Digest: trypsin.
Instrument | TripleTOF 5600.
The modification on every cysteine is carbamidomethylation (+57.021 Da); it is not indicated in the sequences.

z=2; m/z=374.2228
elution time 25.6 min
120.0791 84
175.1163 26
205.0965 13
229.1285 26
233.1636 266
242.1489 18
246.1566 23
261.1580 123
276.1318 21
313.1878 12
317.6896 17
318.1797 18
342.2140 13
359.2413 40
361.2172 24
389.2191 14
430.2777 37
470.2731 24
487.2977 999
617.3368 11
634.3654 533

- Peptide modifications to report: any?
  No modifications to list.

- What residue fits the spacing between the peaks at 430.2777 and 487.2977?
  They sit 57.0200 apart, and that matches glycine (G) (residue mass 57.0215).

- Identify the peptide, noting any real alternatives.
  IFGAIAR
Conf.: highly likely, 90%
Next best: none in contention

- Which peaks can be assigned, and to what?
  487.2977,y5
634.3654,y6
233.1636,a2
261.1580,b2
120.0791,imm(F)
359.2413,y3
430.2777,y4
229.1285,y2-NH3
175.1163,y1
470.2731,y5-NH3
246.1566,y2
276.1318,int(FGA)
242.1489,int(GAI)
318.1797,b3
317.6896,y6 2+
389.2191,b4
205.0965,int(FG)
342.2140,y3-NH3
313.1878,int(GAIA)
617.3368,y6-NH3

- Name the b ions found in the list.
  b2, b3 and b4.

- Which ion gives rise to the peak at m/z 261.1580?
  That peak, m/z 261.1580, is b2: the first 2 residues (IF), charge 1+.